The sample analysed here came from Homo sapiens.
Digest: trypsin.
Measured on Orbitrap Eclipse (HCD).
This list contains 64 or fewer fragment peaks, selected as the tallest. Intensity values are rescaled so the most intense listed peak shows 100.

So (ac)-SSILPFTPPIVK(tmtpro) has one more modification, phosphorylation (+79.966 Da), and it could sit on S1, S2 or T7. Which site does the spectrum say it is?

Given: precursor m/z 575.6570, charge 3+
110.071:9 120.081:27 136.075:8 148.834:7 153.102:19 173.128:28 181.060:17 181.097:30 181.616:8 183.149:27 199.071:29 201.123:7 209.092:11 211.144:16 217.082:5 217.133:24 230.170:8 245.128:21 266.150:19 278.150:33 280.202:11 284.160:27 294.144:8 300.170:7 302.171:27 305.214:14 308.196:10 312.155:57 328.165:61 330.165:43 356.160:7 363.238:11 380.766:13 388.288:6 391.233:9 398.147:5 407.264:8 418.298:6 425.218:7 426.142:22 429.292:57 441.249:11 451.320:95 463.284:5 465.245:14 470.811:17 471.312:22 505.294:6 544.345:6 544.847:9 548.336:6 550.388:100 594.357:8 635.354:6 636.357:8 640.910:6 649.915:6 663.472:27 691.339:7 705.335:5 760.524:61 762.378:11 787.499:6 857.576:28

T7 bears the modification, and the peptide is (ac)-SSILPFT(ph)PPIVK(tmtpro). b(2) at 217.082 and b(3) at 330.165 can be explained by T7 but not by S2. On the basis of b(2) at 217.082 and b(3) at 330.165, the site that fits is T7, not S1.

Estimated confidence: 99%
Peak assignments:
550.388 y(2)
451.320 y(1)
760.524 y(4)
312.155 b(3)-H2O
429.292 y(5) 2+
330.165 b(3)
199.071 b(2)-H2O
857.576 y(5)
173.128 internal-SI-CO
302.171 a(3)
120.081 Imm-F
183.149 internal-LP-CO
663.472 y(3)
217.133 internal-PF-CO
426.142 internal-PFT(ph)
245.128 internal-PF
470.811 y(6)-H3PO4 2+
211.144 internal-LP
305.214 cleaved tag
380.766 y(4) 2+
308.196 internal-PPI
407.264 internal-PPIV
201.123 internal-SI
544.345 y(7)-H3PO4 2+
217.082 b(2)